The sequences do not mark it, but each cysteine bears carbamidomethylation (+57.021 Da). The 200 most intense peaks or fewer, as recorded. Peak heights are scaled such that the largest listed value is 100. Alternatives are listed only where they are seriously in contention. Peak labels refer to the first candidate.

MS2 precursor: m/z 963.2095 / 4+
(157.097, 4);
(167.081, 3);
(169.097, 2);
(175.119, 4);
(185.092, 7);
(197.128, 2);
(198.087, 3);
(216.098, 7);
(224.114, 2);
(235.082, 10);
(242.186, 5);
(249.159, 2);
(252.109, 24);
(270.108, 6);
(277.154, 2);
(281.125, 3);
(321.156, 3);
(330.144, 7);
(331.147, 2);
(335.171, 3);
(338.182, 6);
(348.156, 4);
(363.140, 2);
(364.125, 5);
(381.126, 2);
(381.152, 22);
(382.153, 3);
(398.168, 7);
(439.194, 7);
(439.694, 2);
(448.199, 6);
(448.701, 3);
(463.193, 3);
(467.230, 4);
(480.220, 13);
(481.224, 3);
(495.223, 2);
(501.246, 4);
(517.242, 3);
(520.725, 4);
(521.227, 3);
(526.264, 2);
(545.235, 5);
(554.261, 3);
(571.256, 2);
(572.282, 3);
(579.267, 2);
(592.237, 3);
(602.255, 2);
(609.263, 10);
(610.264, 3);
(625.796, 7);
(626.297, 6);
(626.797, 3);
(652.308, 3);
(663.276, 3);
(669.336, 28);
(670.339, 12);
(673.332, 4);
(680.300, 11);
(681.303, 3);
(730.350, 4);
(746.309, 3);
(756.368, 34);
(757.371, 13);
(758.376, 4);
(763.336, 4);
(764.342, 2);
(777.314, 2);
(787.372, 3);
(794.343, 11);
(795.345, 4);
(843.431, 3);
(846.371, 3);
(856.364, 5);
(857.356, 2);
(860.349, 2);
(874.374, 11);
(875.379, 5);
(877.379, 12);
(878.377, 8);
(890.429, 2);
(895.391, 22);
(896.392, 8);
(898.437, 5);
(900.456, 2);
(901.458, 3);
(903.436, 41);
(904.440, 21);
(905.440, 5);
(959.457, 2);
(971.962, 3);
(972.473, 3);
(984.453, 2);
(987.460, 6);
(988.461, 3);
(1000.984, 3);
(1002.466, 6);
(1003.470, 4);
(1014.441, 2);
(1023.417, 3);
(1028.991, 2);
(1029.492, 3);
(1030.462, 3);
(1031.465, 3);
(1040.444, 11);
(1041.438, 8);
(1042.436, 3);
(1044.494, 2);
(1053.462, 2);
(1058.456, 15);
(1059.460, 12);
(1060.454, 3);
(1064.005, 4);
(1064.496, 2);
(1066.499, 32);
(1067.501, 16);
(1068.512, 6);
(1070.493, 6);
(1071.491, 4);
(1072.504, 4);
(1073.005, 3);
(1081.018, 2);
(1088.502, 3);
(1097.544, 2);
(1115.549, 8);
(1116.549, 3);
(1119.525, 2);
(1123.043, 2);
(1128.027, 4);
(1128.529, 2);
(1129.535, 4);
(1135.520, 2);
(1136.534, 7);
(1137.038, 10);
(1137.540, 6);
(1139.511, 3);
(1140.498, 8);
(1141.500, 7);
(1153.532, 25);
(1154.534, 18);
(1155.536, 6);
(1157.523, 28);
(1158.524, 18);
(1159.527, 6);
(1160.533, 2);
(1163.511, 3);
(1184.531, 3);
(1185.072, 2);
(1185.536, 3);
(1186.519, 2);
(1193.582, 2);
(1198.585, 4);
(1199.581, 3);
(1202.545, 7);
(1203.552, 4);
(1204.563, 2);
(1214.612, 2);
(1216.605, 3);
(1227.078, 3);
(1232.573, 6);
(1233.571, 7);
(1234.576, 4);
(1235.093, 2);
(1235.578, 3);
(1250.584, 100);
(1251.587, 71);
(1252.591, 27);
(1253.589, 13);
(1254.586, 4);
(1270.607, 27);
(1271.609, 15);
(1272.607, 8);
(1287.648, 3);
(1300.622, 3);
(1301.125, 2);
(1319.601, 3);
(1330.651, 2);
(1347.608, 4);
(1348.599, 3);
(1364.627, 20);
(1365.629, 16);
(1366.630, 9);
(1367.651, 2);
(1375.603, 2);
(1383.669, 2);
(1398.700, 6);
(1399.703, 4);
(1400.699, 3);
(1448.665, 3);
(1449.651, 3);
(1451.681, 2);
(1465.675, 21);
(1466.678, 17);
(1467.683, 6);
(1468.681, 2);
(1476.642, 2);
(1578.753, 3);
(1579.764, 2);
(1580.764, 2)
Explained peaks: y1 175.119; y2 338.182; y3 501.246; y4 572.282; y5 669.336; y5(2+) 335.171; y6 756.368; y7 903.436; y8 1066.499; y9 1153.532; y10 1250.584; y10(2+) 625.796; y11 1364.627; y12 1465.675; y13 1578.753; b2 252.109; b3 381.152; b4 480.220; b5 609.263; b6 680.300; b7 794.343; b8 895.391; b8(2+) 448.199; b9 1058.456; b10 1157.523; b10(2+) 579.267; b11 1270.607; b12 1398.700; b16(2+) 898.437; b17(2+) 971.962; b19(2+) 1028.991; b20(2+) 1072.504; b21(2+) 1136.534; b24(2+) 1300.622; y2-NH3 321.156; y5-NH3 652.308; y9-H2O 1135.520; y10-H2O 1232.573; y11-NH3 1347.608; b2-NH3 235.082; b3-H2O 363.140; b3-NH3 364.125; b4-NH3 463.193; b5-NH3 592.237; b6-NH3 663.276; b7-NH3 777.314; b8-H2O 877.379; b8-H2O(2+) 439.194; b9-H2O 1040.444; b9-H2O(2+) 520.725; b10-H2O 1139.511; b10-NH3 1140.498; b21-NH3(2+) 1128.027; b23-NH3(2+) 1235.093; b26-H2O(2+) 1383.669; a2 224.114; a9 1030.462; a10 1129.535; int PS-CO 157.097; int PS-H2O 167.081; int PA 169.097; int PS 185.092; int NT-H2O 198.087; int NT 216.098; int LK 242.186; int PGD 270.108; int PSY-H2O 330.144; int PSY 348.156; int SYF 398.168; int HEVE 495.223; int PGDQF 545.235; int PGDQFG 602.255; int PSY-H2O+i 331.147; b3+i 382.153; b8-H2O(2+)+i 439.694; b8(2+)+i 448.701; b4+i 481.224; b9-H2O(2+)+i 521.227; b5+i 610.264; y10(2+)+i 626.297; y10(2+)+2i 626.797; y5+i 670.339; b6+i 681.303; y6+i 757.371; y6+2i 758.376; b7+i 795.345; b8-H2O+i 878.377; b8+i 896.392; y7+i 904.440; y7+2i 905.440; b17(2+)+i 972.473; b19(2+)+i 1029.492; a9+i 1031.465; b9+i 1059.460; b9+2i 1060.454; y8+i 1067.501; y8+2i 1068.512; b20(2+)+i 1073.005; b21-NH3(2+)+i 1128.529; b21(2+)+i 1137.038; b21(2+)+2i 1137.540; b10-NH3+i 1141.500; y9+i 1154.534; y9+2i 1155.536; b10+i 1158.524; b10+2i 1159.527; b10+3i 1160.533; y10-H2O+i 1233.571; y10-H2O+2i 1234.576; y10-H2O+3i 1235.578; y10+i 1251.587; y10+2i 1252.591; y10+3i 1253.589; b11+i 1271.609; b11+2i 1272.607; b24(2+)+i 1301.125; y11+i 1365.629; y11+2i 1366.630; b12+i 1399.703; b12+2i 1400.699; y12+i 1466.678; y12+2i 1467.683; y12+3i 1468.681; y13+i 1579.764; y13+2i 1580.764
Peptide candidates:
#1 NHEVEANTYVLKPGDQFGGSQITNPSYFSPAYYR | 99%
PTMs: none
Theoretical neutral mass: 3848.8071 Da
Intensity explained: 83%
Measured neutral mass: 3848.809 Da
Order not fixed by the main ion series: N1-H2, P13-Q16

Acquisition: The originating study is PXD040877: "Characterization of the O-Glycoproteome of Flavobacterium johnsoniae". The sample was obtained from Flavobacterium johnsoniae UW101. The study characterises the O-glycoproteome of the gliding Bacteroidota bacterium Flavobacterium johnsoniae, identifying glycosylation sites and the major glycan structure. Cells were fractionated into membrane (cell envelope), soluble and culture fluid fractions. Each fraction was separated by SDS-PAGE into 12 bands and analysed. Recorded for this sample: strain: UW101; extract: SDS-PAGE gel bands, trypsin digest. Proteolytic enzyme: trypsin. Analysis was carried out on Orbitrap Fusion Lumos.